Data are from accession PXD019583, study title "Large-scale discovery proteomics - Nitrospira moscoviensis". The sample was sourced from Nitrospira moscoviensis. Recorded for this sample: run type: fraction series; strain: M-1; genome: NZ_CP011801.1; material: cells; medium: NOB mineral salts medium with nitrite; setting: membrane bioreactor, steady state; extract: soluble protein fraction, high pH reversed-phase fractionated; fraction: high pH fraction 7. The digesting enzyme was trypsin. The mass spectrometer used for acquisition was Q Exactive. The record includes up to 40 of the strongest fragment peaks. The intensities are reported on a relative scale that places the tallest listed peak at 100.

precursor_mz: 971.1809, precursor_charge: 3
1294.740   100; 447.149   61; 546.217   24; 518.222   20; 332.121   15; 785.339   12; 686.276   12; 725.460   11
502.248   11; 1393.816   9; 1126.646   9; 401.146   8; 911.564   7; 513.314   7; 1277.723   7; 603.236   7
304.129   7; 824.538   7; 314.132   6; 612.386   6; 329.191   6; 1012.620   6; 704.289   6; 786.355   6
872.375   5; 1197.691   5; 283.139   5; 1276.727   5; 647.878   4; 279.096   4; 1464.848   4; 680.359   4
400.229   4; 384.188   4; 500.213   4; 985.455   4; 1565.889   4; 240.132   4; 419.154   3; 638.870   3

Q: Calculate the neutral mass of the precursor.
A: The expression (m/z − 1.00728) × 3 evaluates to 2910.521 Da.

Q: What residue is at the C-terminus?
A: R, arginine.

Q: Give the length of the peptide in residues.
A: Its length is 29 residues.

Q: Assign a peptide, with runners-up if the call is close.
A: (-17.03)-QGYDVGTVSLLTETAVPANTSVLVLAGPR - 99%

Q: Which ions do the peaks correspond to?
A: int. YD (279.096); int. PAN (283.139); a3 (304.129); y3 (329.191); b3 (332.121); int. PANT (384.188); y4 (400.229); a4 (419.154); b4 (447.149); y5 (513.314); a5 (518.222); b5 (546.217); b6 (603.236); y6 (612.386); y13-18^2 (638.870); y13^2 (647.878); b7-18 (686.276); b7 (704.289); y7 (725.460); b8-18 (785.339); y8 (824.538); b9-18 (872.375); y9 (911.564); b10-18 (985.455); y10 (1012.620); y11 (1126.646); y12 (1197.691); y13-18 (1276.727); y13-17 (1277.723); y13 (1294.740); y14 (1393.816); y15 (1464.848); y16 (1565.889)

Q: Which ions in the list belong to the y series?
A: y3, y4, y5, y6, y7, y8, y9, y10, y11, y12, y13, y14, y15 and y16.

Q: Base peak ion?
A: The signal at m/z 1294.740 corresponds to y13, namely the last 13 residues (PANTSVLVLAGPR), charge 1+.

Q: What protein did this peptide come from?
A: Uncharacterized protein (NITMOv2_1173, A0A0K2G9R6), residues 238 to 266.

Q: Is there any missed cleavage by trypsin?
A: Zero.